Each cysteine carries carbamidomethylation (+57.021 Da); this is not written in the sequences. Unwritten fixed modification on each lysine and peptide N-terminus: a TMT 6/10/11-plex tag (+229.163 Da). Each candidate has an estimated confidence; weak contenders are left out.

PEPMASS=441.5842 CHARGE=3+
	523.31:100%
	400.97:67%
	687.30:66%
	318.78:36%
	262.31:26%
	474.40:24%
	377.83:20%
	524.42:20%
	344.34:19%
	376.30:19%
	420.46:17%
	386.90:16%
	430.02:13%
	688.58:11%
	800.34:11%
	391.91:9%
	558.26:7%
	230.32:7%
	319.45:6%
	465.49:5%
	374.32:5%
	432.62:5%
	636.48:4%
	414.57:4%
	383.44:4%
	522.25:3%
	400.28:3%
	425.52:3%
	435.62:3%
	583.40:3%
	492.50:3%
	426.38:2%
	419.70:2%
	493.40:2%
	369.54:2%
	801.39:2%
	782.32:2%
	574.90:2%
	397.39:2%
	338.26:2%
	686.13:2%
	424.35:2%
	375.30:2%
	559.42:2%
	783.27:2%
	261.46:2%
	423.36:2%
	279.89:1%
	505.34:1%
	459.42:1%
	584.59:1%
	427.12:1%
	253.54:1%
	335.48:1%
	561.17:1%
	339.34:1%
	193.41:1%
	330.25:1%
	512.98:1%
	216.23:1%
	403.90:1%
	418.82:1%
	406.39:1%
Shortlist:
1. AEQEIM[Oxidation]K 0.99
Formula: C51[13C]8H101N11[15N]2O18S | Monoisotopic mass: 1321.7317 Da | Precursor mass error: -0.7 ppm | Explained intensity: 73% | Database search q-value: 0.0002 | Protein match: Insulin-like growth factor 2 mRNA-binding protein 1 (IGF2BP1, Q9NZI8) | Species: Homo sapiens | Neutral mass: 1321.731 Da
Interpreted peaks: 523.31 -> y2, 400.97 -> b5²⁺, 687.30 -> b4, 318.78 -> y3²⁺, 262.31 -> y2²⁺, 474.40 -> b6²⁺, 524.42 -> y2+i, 344.34 -> b4²⁺, 376.30 -> y1, 430.02 -> b2, 800.34 -> b5, 391.91 -> b5-H2O²⁺, 558.26 -> b3, 636.48 -> y3, 383.44 -> y4²⁺, 801.39 -> b5+i, 559.42 -> b3+i

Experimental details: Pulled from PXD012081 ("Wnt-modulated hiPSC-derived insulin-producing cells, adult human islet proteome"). The sample was prepared from Homo sapiens. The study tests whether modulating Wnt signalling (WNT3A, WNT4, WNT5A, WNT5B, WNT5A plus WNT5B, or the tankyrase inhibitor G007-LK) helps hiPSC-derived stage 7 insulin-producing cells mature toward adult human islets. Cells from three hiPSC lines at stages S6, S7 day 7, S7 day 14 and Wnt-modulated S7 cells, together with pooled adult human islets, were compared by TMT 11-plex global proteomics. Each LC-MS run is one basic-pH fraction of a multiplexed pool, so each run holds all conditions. Conditions of this sample: run type: fraction series; material: hiPSC-derived pancreatic endocrine cells and adult pancreatic islets (mixed in TMT pool); extract: basic pH reversed-phase peptide fraction. Enzymatic digestion was performed using trypsin. MS2 spectra: CID, acquired on Orbitrap Fusion. MS2 resolution: low (0.5 m/z tolerance).